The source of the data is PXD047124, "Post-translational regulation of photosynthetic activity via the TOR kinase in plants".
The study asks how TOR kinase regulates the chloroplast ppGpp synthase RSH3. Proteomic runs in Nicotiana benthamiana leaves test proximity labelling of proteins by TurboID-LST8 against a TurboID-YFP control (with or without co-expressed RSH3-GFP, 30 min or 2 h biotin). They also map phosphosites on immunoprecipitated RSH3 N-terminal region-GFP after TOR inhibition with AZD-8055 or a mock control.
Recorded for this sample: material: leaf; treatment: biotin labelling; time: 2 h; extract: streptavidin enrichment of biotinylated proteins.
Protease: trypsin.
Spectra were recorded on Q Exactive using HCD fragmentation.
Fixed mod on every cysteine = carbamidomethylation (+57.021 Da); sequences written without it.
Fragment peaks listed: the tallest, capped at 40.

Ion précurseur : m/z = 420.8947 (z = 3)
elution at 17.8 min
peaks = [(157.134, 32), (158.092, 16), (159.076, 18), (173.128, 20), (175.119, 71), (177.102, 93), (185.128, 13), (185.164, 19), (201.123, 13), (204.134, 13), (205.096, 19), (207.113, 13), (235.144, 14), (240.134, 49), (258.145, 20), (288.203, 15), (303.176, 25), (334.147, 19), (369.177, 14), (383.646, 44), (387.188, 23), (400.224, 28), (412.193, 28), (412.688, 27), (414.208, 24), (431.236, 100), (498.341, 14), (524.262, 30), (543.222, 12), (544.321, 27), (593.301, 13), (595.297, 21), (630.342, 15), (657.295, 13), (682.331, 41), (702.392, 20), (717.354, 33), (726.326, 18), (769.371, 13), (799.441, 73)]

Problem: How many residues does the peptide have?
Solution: 11 residues long.

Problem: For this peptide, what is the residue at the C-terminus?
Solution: That is arginine (R).

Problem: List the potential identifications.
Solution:
* GFEKPSAIQQR (secure)

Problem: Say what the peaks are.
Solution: internal AI-CO at 157.13 | y1-NH3 at 158.09 | internal SA at 159.08 | y1 at 175.12 | a2 at 177.10 | internal AI at 185.13 | b2 at 205.10 | internal EK-H2O at 240.13 | internal EK at 258.15 | y2 at 303.18 | y7(2+) at 400.22 | y3-NH3 at 414.21 | y3 at 431.24 | y4 at 544.32 | y6 at 702.39 | b7 at 717.35 | y7 at 799.44

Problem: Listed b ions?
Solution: b2 and b7.

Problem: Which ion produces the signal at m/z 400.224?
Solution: m/z 400.224 represents y7(2+), namely the last 7 residues (PSAIQQR), charge 2+.